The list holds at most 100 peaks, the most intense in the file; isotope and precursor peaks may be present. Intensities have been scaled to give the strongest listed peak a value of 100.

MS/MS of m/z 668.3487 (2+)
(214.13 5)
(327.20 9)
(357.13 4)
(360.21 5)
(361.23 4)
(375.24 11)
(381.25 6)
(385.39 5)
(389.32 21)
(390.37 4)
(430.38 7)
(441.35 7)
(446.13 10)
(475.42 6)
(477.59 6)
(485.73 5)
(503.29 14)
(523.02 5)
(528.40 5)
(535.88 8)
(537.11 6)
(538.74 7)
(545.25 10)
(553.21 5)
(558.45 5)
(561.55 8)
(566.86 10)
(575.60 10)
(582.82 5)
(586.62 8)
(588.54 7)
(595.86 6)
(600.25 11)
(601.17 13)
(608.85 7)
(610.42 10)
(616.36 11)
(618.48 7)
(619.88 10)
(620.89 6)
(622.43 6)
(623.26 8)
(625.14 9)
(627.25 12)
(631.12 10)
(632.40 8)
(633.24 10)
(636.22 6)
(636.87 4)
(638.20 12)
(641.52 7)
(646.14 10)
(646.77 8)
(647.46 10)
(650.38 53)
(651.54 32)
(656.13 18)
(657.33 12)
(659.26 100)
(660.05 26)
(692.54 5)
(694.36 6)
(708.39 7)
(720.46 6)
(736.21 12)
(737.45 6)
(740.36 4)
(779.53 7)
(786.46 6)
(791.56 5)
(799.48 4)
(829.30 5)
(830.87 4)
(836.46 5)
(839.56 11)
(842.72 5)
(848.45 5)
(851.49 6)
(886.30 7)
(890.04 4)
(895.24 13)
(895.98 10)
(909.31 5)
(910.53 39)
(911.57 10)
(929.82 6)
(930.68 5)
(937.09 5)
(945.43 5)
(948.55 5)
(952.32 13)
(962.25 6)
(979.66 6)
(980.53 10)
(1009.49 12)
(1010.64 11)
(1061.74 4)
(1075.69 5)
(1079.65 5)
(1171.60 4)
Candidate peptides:
1. VNIVDSYGVNQK [99%]
Modifications: none; Share of listed intensity explained: 26%; Bond coverage: 8 of 11; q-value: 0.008; Residues whose order the peaks leave open: V1-N2, D5-S6, Q11-K12
Annotated peaks: {"214.13": "b2", "327.20": "b3", "389.32": "y3", "390.37": "y3 isotope", "528.40": "y5-17", "545.25": "y5", "610.42": "b6-18", "659.26": "p-18^2+", "708.39": "y6", "791.56": "b7", "848.45": "b8", "910.53": "y8", "911.57": "y8 isotope", "1009.49": "y9", "1061.74": "b10", "1171.60": "b11-18"}

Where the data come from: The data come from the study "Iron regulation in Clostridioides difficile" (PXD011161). The sample is from Clostridioides difficile 050-P50-2011. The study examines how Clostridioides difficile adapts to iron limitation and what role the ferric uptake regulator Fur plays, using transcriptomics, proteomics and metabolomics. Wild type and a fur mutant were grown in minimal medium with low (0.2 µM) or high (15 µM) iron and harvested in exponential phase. Conditions of this sample: material: cells (cytoplasmic proteome); genotype: wild type; treatment: high iron; dose: 15 µM iron; time: exponential growth phase; medium: Clostridium difficile minimal medium (CDMM). Digestion of the proteins employed trypsin. Spectra were acquired by CID fragmentation; the instrument was LTQ Orbitrap Elite. Fragments were measured at unit resolution, so match them within 0.5 m/z.